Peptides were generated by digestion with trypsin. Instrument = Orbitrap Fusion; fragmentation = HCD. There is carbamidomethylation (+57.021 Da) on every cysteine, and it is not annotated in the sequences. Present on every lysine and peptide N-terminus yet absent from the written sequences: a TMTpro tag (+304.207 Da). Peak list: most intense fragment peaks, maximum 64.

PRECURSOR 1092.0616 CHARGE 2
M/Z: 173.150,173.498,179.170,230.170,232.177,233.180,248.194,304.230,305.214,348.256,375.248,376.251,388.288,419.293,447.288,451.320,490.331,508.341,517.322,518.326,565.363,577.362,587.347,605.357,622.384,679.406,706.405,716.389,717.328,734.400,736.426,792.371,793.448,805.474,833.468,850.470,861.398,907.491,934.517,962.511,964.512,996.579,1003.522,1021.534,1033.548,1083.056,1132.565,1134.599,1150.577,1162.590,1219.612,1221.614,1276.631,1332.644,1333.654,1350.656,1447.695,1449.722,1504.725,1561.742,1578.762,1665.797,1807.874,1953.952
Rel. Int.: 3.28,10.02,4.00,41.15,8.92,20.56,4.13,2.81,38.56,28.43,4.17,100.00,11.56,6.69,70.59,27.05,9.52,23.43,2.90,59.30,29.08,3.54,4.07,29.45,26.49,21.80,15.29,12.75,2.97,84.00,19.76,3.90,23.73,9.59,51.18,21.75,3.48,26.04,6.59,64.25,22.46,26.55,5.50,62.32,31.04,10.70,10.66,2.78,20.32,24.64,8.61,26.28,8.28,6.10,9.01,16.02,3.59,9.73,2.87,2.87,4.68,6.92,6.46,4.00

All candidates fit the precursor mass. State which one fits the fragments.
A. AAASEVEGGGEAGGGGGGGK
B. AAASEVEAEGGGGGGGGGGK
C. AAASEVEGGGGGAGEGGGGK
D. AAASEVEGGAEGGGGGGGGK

The answer is B. Tally of matched b and y ions: 25 for A, 33 for B, 20 for C and 27 for D.

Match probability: 0.99
Marked peaks:
451.320 → y1
508.341 → y2
565.363 → y3
622.384 → y4
679.406 → y5
736.426 → y6
793.448 → y7
850.470 → y8
907.491 → y9
964.512 → y10
1021.534 → y11
1150.577 → y12
1221.614 → y13
1350.656 → y14
1449.722 → y15
1578.762 → y16
1665.797 → y17
1807.874 → y19
376.251 → b1
447.288 → b2
518.326 → b3
605.357 → b4
734.400 → b5
833.468 → b6
962.511 → b7
1033.548 → b8
1162.590 → b9
1219.612 → b10
1276.631 → b11
1333.654 → b12
1447.695 → b14
1504.725 → b15
1561.742 → b16
1132.565 → y12-18
1332.644 → y14-18
587.347 → b4-18
716.389 → b5-18
348.256 → a1
419.293 → a2
490.331 → a3
577.362 → a4
706.405 → a5
805.474 → a6
934.517 → a7
1134.599 → a9
1083.056 → parent-18^2
305.214 → whole tag